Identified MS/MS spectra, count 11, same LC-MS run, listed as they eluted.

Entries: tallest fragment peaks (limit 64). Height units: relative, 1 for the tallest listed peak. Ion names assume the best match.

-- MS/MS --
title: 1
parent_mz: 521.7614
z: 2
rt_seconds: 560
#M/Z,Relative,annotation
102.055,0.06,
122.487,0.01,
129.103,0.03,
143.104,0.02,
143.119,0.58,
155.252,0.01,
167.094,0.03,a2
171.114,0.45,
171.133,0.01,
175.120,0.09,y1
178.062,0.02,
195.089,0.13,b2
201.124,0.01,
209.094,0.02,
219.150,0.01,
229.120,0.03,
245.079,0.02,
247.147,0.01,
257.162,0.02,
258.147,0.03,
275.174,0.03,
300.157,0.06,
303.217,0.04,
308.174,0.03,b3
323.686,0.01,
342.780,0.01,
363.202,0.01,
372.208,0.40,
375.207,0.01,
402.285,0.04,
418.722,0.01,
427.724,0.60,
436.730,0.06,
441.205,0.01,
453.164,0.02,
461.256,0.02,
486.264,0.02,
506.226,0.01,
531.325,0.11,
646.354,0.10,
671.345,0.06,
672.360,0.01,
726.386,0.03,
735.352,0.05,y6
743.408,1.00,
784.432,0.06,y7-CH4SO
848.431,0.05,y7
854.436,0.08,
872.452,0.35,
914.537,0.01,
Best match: GHIAM(+15.99)DNIR
Reliability: 0.90
Probable second peptide in the scan: AVEPDEVKR, 2+, precursor 521.78. Ions: 171.114: b2, 300.157: b3, 303.217: y2, 402.285: y3, 531.325: y4, 646.354: y5, 743.408: y6, 872.452: y7

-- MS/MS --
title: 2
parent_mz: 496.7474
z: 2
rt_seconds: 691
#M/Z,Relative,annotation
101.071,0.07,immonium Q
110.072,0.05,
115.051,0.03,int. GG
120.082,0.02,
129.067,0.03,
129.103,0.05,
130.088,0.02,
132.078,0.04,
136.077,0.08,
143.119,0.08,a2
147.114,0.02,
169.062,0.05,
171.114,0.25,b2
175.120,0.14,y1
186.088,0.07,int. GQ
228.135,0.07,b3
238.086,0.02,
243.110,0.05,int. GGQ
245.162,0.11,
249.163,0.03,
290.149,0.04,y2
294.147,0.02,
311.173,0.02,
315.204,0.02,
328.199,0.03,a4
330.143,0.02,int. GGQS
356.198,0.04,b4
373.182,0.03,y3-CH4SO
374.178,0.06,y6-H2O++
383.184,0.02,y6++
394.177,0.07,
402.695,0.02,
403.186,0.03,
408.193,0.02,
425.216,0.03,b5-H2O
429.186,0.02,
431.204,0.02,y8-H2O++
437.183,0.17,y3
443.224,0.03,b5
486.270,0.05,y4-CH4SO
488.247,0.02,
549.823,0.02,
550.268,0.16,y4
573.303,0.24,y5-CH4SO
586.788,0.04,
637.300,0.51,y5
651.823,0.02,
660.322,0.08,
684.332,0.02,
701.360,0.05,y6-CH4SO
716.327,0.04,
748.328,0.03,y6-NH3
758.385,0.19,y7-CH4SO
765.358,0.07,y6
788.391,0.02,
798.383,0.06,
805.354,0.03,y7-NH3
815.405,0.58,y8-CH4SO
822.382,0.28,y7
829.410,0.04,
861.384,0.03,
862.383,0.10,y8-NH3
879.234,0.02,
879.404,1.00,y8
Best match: IGGQSIM(+15.99)DR
Reliability: 0.99

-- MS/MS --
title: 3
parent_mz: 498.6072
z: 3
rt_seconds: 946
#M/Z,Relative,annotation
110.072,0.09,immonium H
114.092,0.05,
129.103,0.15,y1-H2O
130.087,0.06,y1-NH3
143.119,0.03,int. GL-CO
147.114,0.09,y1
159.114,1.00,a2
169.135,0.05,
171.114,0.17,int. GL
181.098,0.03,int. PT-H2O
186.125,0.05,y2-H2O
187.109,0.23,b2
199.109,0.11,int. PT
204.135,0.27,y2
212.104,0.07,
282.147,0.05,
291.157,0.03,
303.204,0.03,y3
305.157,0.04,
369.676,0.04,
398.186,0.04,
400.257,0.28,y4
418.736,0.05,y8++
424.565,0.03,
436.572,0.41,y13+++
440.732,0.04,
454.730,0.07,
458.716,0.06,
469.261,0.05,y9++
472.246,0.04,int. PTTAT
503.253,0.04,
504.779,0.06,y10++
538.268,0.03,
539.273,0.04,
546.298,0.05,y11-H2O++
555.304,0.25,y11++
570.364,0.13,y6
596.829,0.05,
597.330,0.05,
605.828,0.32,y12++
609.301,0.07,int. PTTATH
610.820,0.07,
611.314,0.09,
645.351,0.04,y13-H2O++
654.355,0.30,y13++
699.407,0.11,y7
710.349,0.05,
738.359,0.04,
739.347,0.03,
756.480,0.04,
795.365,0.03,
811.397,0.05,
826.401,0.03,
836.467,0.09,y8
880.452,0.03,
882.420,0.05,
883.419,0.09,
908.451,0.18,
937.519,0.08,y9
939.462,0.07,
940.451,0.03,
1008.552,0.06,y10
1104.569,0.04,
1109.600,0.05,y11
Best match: SVPTTATHEGLPVGK
Reliability: 0.99

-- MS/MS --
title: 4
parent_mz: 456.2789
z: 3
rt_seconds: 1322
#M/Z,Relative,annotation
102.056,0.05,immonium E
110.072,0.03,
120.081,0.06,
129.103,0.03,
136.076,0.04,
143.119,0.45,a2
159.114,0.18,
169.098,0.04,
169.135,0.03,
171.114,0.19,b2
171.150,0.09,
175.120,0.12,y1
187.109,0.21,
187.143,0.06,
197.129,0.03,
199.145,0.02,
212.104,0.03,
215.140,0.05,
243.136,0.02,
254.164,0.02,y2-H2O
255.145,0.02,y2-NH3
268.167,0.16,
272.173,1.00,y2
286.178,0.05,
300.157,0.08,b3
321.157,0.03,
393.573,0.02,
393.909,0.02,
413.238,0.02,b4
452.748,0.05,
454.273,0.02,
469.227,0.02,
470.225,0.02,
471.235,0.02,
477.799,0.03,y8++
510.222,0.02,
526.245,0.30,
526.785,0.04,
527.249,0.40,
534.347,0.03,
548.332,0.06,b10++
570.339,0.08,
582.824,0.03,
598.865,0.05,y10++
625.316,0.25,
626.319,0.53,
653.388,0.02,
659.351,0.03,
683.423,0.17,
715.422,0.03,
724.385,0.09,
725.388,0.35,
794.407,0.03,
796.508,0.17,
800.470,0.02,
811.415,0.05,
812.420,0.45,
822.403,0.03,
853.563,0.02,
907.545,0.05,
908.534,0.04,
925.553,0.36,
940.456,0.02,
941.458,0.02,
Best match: GLEIILKGRDPR
Reliability: 0.90
Probable second peptide in the scan: VSVVGMYR, 2+, precursor 455.75. Ions: 187.109: b2, 286.178: b3, 469.227: y3, 526.245: y4, 625.316: y5, 724.385: y6, 811.415: y7

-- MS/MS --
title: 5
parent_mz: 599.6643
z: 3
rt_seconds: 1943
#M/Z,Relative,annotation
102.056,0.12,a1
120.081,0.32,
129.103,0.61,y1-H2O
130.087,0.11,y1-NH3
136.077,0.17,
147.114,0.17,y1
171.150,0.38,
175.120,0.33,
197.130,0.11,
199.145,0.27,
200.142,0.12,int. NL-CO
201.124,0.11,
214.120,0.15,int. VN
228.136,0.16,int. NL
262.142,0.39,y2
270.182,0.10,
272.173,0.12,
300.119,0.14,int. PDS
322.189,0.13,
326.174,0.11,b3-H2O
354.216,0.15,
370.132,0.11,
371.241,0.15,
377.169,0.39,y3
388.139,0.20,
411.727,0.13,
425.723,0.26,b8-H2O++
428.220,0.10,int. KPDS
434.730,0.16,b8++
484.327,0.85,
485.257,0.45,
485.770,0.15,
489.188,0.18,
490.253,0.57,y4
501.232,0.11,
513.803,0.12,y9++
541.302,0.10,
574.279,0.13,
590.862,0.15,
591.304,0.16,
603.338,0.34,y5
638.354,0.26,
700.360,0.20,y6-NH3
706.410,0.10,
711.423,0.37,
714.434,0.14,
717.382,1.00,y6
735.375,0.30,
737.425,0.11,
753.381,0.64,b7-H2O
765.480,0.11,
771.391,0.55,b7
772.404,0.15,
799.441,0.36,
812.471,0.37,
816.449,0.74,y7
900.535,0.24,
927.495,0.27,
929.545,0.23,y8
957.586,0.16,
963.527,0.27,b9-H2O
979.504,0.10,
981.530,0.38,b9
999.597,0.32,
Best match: ETIKPDSPLVNLIDDK
Reliability: 0.99

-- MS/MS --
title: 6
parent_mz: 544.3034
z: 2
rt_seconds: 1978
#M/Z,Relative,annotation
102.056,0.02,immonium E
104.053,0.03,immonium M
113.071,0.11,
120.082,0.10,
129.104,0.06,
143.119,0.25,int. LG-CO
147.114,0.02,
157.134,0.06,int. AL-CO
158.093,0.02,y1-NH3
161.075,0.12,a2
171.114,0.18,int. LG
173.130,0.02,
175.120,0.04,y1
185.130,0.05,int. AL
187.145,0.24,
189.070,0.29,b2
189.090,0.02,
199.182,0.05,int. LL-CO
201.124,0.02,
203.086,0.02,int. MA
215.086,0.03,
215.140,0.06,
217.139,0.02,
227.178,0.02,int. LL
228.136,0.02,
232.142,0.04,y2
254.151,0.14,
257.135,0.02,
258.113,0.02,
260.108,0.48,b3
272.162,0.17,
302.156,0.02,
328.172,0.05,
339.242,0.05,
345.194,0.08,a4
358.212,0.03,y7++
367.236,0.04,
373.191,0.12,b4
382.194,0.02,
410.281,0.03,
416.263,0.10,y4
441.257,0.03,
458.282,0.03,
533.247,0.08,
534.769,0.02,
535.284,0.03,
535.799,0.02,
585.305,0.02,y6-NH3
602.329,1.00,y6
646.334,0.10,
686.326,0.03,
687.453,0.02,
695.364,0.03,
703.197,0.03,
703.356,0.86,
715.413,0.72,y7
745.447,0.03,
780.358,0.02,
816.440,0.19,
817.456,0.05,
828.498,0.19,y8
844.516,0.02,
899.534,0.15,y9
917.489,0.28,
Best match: GMALLGEALGR
Reliability: 0.99

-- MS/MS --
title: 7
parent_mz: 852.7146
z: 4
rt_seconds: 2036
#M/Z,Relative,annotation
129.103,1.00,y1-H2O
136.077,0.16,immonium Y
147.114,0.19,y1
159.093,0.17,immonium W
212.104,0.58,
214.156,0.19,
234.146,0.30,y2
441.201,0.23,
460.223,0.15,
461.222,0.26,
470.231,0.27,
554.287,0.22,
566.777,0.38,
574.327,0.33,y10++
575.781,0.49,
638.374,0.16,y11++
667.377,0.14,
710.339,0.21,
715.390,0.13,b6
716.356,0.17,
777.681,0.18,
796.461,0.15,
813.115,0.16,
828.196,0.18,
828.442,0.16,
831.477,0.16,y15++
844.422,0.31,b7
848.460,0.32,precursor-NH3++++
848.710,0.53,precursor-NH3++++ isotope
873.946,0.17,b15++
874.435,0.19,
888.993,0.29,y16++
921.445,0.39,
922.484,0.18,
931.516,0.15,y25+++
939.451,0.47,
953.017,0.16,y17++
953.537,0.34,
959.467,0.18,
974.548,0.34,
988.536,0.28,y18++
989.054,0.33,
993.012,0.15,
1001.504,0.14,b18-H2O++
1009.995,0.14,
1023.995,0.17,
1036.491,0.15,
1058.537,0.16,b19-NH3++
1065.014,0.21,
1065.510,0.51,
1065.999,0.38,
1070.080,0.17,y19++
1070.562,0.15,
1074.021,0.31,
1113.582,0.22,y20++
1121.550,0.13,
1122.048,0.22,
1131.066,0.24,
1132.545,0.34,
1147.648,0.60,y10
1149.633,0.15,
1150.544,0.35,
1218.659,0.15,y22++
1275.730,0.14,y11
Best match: VSDWKVEKPLSYAQDATTIKPQFVVETISK
Reliability: 0.90

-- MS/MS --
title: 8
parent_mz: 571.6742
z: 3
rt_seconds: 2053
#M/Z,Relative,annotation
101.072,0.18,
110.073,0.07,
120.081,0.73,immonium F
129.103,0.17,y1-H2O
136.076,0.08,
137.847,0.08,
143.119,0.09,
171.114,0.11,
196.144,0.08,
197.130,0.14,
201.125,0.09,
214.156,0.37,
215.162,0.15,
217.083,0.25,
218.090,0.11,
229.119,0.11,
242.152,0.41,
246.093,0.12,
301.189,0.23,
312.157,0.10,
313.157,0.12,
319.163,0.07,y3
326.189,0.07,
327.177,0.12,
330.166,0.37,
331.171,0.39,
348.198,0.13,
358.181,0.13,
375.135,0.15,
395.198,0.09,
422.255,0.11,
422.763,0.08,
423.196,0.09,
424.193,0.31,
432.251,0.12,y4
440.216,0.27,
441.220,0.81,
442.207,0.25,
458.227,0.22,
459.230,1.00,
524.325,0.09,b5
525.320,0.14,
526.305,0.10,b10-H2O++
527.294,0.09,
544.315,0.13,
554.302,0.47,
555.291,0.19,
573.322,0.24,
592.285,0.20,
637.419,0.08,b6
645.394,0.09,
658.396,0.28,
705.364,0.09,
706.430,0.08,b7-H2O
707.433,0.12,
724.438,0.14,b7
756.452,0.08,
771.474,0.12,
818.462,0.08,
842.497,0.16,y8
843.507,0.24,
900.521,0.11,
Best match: KLNPALSFPTIVIGDK
Reliability: 0.90

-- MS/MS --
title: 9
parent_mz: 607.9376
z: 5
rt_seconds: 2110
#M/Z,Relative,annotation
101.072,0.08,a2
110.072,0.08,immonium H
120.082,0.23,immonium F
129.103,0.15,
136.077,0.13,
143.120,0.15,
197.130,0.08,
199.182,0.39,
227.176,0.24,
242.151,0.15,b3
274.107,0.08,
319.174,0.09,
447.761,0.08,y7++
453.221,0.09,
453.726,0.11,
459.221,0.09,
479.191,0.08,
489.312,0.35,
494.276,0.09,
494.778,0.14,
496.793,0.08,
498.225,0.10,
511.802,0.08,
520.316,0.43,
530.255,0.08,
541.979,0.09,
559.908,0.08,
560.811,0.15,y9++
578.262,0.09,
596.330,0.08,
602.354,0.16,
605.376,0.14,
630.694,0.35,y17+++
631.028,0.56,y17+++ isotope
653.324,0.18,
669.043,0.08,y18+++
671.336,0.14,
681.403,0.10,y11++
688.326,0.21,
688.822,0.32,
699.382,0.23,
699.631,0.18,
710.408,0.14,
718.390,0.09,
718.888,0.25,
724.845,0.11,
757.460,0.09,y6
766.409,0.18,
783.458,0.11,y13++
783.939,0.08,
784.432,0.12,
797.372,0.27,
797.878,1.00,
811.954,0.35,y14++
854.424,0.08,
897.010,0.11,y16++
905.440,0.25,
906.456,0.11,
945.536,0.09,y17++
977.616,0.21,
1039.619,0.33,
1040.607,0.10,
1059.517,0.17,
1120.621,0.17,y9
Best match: AGLPEDHVVLDPGIGFGKLPEHNLEILR
Reliability: 0.90

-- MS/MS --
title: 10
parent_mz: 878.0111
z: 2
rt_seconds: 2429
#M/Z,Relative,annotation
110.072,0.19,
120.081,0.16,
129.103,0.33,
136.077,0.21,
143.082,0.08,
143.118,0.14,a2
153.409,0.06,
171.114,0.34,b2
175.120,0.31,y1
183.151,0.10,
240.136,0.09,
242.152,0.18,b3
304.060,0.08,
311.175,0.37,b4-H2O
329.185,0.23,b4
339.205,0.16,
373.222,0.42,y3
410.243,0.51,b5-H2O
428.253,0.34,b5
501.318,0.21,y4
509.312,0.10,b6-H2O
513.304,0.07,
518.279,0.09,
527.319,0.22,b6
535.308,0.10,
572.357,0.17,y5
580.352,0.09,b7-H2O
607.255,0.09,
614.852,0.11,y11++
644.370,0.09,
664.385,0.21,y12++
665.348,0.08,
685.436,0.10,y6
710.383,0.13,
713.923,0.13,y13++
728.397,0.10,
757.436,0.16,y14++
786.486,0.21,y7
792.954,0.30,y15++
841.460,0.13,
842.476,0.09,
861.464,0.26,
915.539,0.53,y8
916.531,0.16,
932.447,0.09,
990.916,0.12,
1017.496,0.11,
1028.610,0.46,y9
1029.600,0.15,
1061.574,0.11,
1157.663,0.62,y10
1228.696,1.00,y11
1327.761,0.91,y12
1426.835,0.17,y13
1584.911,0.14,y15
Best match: AVASVVAELETLAKPTR
Reliability: 0.99

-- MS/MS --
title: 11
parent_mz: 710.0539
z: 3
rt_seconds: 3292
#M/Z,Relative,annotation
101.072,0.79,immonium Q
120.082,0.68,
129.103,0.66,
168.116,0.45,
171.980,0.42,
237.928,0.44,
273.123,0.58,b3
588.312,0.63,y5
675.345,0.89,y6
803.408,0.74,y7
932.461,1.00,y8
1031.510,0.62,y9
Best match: SGQVLGEIVTIVEQSADQVR
Reliability: 0.90

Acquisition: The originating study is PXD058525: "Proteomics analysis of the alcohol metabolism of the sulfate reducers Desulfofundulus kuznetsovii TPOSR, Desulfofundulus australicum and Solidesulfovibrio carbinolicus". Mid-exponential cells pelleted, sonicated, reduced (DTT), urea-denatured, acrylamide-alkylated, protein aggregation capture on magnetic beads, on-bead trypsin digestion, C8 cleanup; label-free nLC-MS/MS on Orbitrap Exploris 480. Conditions of this sample: material: cells; genotype: wild type; treatment: electron donor: methanol; dose: 20 mM; medium: sulfate basal medium with cobalt and vitamin B12; time: mid-exponential phase. Enzyme: trypsin. Peptides were fragmented with HCD and the spectra were recorded on Orbitrap Exploris 480.